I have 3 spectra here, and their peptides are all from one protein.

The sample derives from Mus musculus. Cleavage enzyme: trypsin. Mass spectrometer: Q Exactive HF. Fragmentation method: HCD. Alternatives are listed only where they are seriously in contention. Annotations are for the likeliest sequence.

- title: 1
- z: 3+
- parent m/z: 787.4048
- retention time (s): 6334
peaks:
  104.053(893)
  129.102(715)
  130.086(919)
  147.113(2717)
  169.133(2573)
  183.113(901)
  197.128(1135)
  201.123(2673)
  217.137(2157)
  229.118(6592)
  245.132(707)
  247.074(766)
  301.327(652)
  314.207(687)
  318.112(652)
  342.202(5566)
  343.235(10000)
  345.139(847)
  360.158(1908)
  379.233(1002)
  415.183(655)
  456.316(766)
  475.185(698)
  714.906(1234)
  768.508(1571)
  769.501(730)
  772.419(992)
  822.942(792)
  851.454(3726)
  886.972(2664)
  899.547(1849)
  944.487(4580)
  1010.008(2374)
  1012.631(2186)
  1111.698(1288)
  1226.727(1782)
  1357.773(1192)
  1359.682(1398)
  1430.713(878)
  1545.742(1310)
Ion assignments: 147.11: y1; 343.24: y3; 456.32: y4; 768.51: y7; 899.55: y8; 1012.63: y9; 1111.70: y10; 1226.73: y11; 1357.77: y12; 714.91: y13(2+); 772.42: y14(2+); 822.94: y15(2+); 851.45: y16(2+); 886.97: y17(2+); 944.49: y18(2+); 1010.01: y19(2+); 229.12: b2; 342.20: b3; 129.10: y1-H2O; 130.09: y1-NH3; 201.12: a2; 314.21: a3; 169.13: internal-PV-CO; 197.13: internal-PV; 217.14: internal-LM-CO; 245.13: internal-LM; 247.07: internal-MD; 318.11: internal-MDA; 345.14: internal-DAGT; 360.16: internal-DLM; 475.19: internal-DLMD; 104.05: immonium M
Match: LDLMDAGTDAMDVLMGRVIPVK
Confidence: near certain, 99%

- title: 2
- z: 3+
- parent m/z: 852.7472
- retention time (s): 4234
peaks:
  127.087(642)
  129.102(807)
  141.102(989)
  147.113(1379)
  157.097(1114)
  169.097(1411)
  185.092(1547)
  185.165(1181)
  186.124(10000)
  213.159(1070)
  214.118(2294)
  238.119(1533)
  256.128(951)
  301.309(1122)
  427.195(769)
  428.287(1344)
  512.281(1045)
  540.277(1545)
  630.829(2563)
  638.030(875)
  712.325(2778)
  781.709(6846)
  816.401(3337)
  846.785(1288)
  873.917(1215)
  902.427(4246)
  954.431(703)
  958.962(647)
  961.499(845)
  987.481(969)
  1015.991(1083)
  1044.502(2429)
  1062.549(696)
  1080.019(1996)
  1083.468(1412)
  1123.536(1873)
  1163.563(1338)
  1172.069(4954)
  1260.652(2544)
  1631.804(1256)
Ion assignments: 147.11: y1; 961.50: y8; 1062.55: y9; 1260.65: y11; 630.83: y11(2+); 1631.80: y15; 816.40: y15(2+); 873.92: y16(2+); 902.43: y17(2+); 958.96: y18(2+); 987.48: y19(2+); 1015.99: y20(2+); 1044.50: y21(2+); 1080.02: y22(2+); 1123.54: y23(2+); 1172.07: y24(2+); 781.71: y24(3+); 214.12: b2; 129.10: y1-H2O; 186.12: a2; 157.10: internal-PS-CO; 185.09: internal-PS; 238.12: internal-PSA-H2O; 256.13: internal-PSA; 427.20: internal-PSAGGG
Match: NVPSAGGGIGDGGQEPTTGNWRGMLK
Confidence: near certain, 99%

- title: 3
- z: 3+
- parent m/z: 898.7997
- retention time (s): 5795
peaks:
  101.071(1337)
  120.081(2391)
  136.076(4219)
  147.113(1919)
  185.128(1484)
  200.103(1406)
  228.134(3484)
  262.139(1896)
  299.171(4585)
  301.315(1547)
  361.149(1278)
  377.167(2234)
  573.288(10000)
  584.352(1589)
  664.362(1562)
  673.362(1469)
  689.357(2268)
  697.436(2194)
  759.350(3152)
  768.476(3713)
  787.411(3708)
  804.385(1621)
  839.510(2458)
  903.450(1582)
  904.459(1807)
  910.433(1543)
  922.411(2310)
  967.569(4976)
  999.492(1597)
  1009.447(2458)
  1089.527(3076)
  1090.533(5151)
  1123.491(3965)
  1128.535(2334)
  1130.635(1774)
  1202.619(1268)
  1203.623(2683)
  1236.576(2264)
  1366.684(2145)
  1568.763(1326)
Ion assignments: 147.11: y1; 262.14: y2; 377.17: y3; 573.29: y5; 759.35: y7; 922.41: y8; 1009.45: y9; 1123.49: y10; 1236.58: y11; 584.35: b5; 697.44: b6; 768.48: b7; 839.51: b8; 967.57: b9; 1130.64: b10; 673.36: b12(2+); 664.36: b12-H2O(2+); 185.13: internal-LA; 200.10: internal-AQ; 101.07: immonium Q; 136.08: immonium Y
Match: TRINVLAAQYQSLLNSYGEPVDDK
Confidence: near certain, 99%
Probably mixed in: VQAMYIWVDGTGEGLR (2+), giving 228.13: b2; 299.17: b3; 689.36: y7; 804.39: y8; 903.45: y9; 1089.53: y10; 1202.62: y11

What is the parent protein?
Dynamin-1-like protein (Dnm1l, Q8K1M6).

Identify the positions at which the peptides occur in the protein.
LDLMDAGTDAMDVLMGRVIPVK (217-238), TRINVLAAQYQSLLNSYGEPVDDK (306-329), NVPSAGGGIGDGGQEPTTGNWRGMLK (569-594).

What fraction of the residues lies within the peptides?
72 of 736 residues, which is 10%.